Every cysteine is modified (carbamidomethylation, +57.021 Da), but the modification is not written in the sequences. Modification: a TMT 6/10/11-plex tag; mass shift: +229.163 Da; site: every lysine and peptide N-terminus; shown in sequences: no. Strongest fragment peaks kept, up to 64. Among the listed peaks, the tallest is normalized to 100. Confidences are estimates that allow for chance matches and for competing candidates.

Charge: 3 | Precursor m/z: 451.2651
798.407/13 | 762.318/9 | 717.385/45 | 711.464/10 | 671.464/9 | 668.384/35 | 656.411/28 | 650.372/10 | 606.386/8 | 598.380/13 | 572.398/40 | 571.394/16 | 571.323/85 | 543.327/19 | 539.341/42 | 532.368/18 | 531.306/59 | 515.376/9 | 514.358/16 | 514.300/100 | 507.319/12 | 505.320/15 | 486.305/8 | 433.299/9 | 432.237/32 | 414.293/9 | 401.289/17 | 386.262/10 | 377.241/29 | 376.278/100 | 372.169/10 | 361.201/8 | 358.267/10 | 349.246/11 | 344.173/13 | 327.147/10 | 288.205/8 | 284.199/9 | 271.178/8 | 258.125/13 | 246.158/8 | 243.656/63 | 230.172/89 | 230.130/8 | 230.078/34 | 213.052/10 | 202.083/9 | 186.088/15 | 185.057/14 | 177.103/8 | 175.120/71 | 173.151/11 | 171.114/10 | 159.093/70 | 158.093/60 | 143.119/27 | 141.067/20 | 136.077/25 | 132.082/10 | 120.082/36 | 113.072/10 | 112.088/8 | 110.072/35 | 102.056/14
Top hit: FHGIEYK
Confidence: 99%
Monoisotopic mass: 1350.7702 Da | Precursor mass error: +2.4 ppm | Bond coverage: 6 of 6 | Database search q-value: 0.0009 | Species: Cupriavidus necator
Marked peaks:
imm(E)	102.06
imm(H)	110.07
imm(F)	120.08
imm(Y)	136.08
intact tag	230.17
a1	349.25
y1-H2O	358.27
y1	376.28
b1	377.24
a2	486.31
b2	514.30
y2	539.34
a3	543.33
b3	571.32
y3-H2O	650.37
y3	668.38

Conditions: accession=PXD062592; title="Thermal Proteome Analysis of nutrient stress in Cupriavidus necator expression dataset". Sample organism: Cupriavidus necator H16. Sample conditions: strain: H16; material: cells. Digest: trypsin. The mass spectrometer was Q Exactive. Note that fragments of known charge are reported as if singly charged.